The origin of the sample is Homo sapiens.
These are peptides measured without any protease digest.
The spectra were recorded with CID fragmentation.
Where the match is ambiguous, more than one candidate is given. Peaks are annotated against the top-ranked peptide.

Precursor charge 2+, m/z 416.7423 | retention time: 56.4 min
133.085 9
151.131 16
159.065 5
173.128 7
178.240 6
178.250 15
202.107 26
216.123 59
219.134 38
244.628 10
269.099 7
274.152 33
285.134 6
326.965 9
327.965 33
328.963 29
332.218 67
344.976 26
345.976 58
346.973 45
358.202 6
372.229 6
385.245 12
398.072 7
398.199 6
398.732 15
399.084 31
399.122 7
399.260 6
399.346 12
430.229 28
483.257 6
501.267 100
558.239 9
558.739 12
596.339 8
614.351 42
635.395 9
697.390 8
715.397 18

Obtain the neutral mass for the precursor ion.
From (m/z − 1.00728) × 2 we get 831.470 Da.

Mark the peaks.
219.134 = y2; 332.218 = y3; 430.229 = b5; 501.267 = b6; 614.351 = b7; 715.397 = b8; 385.245 = y4-H2O; 483.257 = b6-H2O; 596.339 = b7-H2O; 697.390 = b8-H2O; 173.128 = a2

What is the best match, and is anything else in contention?
* SLSAAAITV (confidence 99%)

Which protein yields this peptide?
Protein diaphanous homolog 1 (DIAPH1, O60610), residues 564 to 572.

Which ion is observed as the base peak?
It is b6 at m/z 501.267: the first 6 residues (SLSAAA), charge 1+.